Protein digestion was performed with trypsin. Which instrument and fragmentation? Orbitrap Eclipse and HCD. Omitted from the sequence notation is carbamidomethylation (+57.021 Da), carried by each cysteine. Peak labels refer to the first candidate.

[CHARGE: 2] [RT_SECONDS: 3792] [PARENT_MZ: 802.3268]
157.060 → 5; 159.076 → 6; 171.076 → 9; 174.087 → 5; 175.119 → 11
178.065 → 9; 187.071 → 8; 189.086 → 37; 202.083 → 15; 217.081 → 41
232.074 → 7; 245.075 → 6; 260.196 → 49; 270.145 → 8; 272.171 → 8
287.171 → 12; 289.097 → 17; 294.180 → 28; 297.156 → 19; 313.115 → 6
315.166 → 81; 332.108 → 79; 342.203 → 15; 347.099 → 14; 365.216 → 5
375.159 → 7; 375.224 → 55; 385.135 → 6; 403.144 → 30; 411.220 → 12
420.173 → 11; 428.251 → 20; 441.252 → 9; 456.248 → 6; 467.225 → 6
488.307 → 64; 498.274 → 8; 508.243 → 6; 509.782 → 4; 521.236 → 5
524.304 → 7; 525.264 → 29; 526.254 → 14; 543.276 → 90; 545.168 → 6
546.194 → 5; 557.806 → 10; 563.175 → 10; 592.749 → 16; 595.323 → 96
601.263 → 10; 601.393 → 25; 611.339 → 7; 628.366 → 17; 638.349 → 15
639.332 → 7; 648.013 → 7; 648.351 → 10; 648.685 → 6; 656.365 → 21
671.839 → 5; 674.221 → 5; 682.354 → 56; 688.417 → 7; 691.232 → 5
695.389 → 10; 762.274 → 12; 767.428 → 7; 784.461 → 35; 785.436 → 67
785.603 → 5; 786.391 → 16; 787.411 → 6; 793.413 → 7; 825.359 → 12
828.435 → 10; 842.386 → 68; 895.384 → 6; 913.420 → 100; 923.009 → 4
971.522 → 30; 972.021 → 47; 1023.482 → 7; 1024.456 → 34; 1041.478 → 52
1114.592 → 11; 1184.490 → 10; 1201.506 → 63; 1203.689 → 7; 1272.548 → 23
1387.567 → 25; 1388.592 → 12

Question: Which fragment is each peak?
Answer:
294.180,y2+
441.252,y3+
498.274,y4+
595.323,y5+
682.354,y6+
842.386,y7+
913.420,y8+
1041.478,y9+
1201.506,y10+
601.263,y10++
1272.548,y11+
1387.567,y12+
217.081,b2+
332.108,b3+
403.144,b4+
563.175,b5+
691.232,b6+
762.274,b7+
825.359,y7-NH3+
1024.456,y9-NH3+
1184.490,y10-NH3+
592.749,y10-NH3++
385.135,b4-H2O+
545.168,b5-H2O+
189.086,a2+
159.076,internal DA-CO
187.071,internal DA
232.074,internal AC
245.075,internal ED
289.097,internal CQ
347.099,internal DAC

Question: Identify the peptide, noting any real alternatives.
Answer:
* SEDACQACSPGFFK 0.99

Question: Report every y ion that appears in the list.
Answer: y2, y3, y4, y5, y6, y7, y8, y9, y10, y11 and y12.

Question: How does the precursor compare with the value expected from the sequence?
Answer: Error in ppm: -3.3 (calculated m/z 802.3294).

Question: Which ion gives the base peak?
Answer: Identity of m/z 913.420: y8+ - the last 8 residues (ACSPGFFK), charge 1+.